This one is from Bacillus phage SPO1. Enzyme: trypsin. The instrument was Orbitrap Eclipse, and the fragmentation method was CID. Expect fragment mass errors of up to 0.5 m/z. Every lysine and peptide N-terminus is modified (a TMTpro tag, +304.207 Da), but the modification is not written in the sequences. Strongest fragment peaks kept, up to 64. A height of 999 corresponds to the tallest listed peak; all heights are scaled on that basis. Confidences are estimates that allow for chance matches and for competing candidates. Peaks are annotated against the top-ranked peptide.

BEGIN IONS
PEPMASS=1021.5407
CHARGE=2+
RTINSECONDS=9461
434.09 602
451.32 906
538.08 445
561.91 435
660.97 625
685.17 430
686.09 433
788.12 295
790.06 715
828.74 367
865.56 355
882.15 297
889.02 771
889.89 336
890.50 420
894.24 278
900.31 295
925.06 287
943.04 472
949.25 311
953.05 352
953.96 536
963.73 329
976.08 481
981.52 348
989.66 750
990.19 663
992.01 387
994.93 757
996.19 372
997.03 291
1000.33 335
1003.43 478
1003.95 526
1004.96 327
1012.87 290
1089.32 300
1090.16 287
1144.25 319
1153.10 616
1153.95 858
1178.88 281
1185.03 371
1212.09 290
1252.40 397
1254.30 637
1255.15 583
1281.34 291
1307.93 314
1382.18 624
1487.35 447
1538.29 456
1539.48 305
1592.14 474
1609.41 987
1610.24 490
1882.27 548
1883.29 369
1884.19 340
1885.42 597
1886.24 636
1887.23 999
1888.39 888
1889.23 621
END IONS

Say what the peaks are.
b1 434.09
y1 451.32
y2 538.08
y3 685.17
b5 790.06
y7 1089.32
y8 1252.40

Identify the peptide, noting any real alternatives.
EAGVEYAEGFFSK
Assignment confidence: very strong, 99%
Not ruled out: none close

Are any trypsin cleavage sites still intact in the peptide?
No missed cleavages.